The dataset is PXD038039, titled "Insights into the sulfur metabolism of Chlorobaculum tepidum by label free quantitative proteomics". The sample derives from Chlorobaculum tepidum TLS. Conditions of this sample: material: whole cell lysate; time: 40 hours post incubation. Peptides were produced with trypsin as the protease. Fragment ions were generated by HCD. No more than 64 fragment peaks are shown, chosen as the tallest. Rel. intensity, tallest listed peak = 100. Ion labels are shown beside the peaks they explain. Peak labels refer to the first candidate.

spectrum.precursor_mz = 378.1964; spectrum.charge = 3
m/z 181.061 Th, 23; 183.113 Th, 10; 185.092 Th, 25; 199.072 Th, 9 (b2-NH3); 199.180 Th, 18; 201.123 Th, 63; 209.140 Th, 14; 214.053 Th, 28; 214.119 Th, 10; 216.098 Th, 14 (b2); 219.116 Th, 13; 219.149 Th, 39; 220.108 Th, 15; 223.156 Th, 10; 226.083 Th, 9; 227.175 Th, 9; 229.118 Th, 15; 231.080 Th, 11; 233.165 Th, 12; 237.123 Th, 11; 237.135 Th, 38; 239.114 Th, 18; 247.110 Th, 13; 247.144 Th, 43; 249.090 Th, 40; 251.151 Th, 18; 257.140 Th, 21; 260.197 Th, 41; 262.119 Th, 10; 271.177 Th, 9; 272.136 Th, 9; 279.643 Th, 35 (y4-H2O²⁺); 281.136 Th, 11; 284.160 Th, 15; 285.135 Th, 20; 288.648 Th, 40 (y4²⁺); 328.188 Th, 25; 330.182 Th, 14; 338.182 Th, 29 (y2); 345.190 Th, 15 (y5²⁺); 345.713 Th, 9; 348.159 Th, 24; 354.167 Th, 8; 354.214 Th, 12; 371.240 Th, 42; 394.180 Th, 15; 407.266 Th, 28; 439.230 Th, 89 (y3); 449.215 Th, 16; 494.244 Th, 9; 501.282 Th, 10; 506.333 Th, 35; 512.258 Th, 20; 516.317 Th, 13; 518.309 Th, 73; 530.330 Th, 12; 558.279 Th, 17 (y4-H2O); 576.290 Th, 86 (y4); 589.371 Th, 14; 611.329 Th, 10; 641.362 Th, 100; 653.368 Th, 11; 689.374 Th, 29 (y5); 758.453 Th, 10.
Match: SQDLLHTYR, confident
Mods: none | Formula: C49H77N15O16 | Theoretical neutral mass: 1131.5673 Da | Protein: Aminopeptidase P (pepP, Q8KC18) | Protein positions: 2-10 | Taxon: Chlorobaculum tepidum | Residues whose order the peaks leave open: S1-Q2, D3-L4, Y8-R9